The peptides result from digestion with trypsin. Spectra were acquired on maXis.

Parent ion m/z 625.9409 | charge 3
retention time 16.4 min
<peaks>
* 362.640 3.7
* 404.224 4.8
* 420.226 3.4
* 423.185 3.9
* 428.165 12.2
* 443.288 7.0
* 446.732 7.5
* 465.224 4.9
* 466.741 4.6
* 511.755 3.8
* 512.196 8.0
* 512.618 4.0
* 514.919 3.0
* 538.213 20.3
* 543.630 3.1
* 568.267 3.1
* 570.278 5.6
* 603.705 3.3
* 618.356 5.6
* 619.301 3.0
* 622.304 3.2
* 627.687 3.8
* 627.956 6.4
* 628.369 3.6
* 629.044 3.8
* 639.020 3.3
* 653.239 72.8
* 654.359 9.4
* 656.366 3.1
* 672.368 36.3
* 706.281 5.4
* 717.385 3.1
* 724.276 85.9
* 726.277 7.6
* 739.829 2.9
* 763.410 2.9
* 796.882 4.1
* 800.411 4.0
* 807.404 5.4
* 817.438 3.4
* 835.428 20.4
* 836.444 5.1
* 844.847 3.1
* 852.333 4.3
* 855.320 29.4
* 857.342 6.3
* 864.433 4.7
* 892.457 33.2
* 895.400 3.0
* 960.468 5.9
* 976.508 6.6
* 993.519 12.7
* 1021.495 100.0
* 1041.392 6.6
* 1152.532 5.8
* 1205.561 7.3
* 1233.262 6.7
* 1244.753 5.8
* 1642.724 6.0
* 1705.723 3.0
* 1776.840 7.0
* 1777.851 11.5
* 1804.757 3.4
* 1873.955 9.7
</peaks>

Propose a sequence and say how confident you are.
ATLRETYGEMADC(cam)C(cam)AK - secure, 99%

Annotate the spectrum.
ion	m/z
b9	1021.495
y6	724.276
y5	653.239
b6	672.368
b8	892.457
y7	855.320
b7	835.428
y4	538.213
y7++	428.165
b6-H2O	654.359
y9-H2O++	512.196
b8++	446.732
b11-H2O	1205.561
y9	1041.392
b10	1152.532
y6++	362.640
y15	1804.757
b10-NH3++	568.267